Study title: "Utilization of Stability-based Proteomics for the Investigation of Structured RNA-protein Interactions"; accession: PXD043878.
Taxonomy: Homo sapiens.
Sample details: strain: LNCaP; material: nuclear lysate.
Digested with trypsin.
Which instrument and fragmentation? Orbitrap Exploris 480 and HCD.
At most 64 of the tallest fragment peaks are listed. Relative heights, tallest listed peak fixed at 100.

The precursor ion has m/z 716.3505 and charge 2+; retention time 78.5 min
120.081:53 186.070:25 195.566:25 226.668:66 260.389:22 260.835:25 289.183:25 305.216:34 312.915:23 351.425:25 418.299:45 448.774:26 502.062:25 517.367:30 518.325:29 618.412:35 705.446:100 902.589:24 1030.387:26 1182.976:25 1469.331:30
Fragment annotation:
tag ion: 305.216
b1: 418.299
b2: 517.367
b3: 618.412
b4: 705.446
Match: [TMTpro]-LVTSPC[Methylthio]C[Methylthio]IVT (prob. 70%); something else (prob. 30%)
Measured neutral mass: 1430.686 Da